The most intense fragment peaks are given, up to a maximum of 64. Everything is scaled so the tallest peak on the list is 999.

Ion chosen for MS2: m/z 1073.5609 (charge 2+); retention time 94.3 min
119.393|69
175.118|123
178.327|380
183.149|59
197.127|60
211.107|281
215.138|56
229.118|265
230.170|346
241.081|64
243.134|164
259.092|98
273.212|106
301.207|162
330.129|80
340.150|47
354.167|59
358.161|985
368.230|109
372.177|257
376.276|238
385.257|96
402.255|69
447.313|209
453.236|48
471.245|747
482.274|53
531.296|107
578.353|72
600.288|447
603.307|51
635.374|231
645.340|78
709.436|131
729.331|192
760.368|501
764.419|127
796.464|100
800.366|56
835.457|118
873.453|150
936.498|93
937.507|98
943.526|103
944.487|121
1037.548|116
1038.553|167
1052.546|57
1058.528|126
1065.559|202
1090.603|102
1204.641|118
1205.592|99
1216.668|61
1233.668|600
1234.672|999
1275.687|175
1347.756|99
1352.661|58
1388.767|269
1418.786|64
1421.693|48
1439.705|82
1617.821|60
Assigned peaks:
y1 +K[+229.1629]	376.276
y2 +A	447.313
y3 +M	578.353
y4 +G	635.374
y5 +E	764.419
y6 +A	835.457
y7 +T	936.498
y8 +T	1037.548
y10 +PV	1233.668
b2 +[+42.0106]-SV	229.118
b3 +E	358.161
b4 +L	471.245
b5 +E	600.288
b6 +E	729.331
b7 +A	800.366
b2-18	211.107
b3-18	340.150
b4-18	453.236
internal PV	197.127
internal EL-28	215.138
internal EE-18	241.081
internal EL	243.134
internal EE	259.092
internal EEA	330.129
internal ELE-18	354.167
internal ELE	372.177
cleaved tag	230.170
y7 iso1	937.507
Sequence: [+42.0106]-SVELEEALPVTTAEGMAK[+229.1629]
Assignment confidence: almost certain
Chemical formula: C90[13C]4H157N20[15N]O33S; Mass error: -0.3 ppm; Protein: Histone H1.10 (H1-10, Q92522); Location: 2-19; Order not shown by the fragments: S1-V2, P9-V10

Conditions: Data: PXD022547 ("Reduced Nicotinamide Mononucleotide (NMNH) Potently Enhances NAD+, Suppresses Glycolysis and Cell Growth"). Taxonomy: Homo sapiens. Conditions of this sample: material: cultured cells. The protease here was trypsin. Fragment spectra were generated by HCD and measured on Orbitrap Fusion Lumos.